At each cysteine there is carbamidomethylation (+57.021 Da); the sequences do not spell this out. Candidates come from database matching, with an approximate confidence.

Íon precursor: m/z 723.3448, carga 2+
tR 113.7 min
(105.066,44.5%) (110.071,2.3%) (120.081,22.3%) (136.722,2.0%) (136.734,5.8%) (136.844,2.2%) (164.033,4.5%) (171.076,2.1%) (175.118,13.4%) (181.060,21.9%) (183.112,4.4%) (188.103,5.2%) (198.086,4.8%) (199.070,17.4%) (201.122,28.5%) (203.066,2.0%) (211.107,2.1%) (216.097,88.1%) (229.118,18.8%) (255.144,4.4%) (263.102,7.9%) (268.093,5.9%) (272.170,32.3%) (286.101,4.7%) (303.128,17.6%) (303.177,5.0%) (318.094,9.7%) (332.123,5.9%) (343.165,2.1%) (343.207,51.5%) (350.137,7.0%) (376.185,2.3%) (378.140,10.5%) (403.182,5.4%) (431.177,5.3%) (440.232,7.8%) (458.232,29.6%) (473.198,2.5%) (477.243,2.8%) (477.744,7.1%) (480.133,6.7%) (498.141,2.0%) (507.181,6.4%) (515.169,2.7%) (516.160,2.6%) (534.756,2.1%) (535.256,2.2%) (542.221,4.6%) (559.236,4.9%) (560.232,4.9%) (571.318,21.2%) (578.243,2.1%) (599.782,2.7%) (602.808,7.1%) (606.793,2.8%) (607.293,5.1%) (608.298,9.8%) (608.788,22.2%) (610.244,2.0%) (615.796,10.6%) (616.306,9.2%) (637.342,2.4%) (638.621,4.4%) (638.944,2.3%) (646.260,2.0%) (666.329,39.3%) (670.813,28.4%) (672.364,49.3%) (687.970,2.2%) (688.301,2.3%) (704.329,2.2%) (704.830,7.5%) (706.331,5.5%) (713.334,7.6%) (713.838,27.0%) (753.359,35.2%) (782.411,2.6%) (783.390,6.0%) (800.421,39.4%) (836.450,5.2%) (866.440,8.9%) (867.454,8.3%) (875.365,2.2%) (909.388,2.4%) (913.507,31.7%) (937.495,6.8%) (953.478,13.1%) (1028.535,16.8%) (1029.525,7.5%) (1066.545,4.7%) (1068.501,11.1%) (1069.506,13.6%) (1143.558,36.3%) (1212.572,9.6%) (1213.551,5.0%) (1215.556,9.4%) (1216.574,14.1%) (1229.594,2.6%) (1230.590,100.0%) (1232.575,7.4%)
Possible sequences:
- SQSN(deam)DLQTLDAPR	99%
Elemental formula: C58H96N18O25 | Precursor error: -3.0 ppm | Observed mass: 1444.675 Da
Fragment matches:
| m/z | ion |
|---|---|
| 175.118 | y1 |
| 188.103 | a2 |
| 198.086 | b2-H2O |
| 199.070 | b2-NH3 |
| 201.122 | int DL-CO |
| 203.066 | int SN(deam) |
| 216.097 | b2 |
| 229.118 | int DL |
| 255.144 | y2-NH3 |
| 272.170 | y2 |
| 286.101 | b3-NH3 |
| 303.128 | b3 |
| 318.094 | int SN(deam)D |
| 343.207 | y3 |
| 431.177 | int SN(deam)DL |
| 458.232 | y4 |
| 515.169 | b5-H2O |
| 571.318 | y5 |
| 606.793 | y11-H2O^2 |
| 615.796 | y11^2 |
| 646.260 | b6 |
| 672.364 | y6 |
| 782.411 | y7-H2O |
| 783.390 | y7-NH3 |
| 800.421 | y7 |
| 875.365 | b8 |
| 913.507 | y8 |
| 1028.535 | y9 |
| 1143.558 | y10 |
| 1212.572 | y11-H2O |
| 1230.590 | y11 |

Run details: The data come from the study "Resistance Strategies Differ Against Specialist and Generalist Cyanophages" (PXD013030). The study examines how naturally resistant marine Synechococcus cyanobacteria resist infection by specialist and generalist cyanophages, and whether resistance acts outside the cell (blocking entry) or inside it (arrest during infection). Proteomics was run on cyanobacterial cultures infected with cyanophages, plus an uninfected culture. Experimental condition: organism: Synechococcus; treatment: cyanophage infection. The digest was prepared with trypsin. Fragmentation: HCD; instrument: Q Exactive.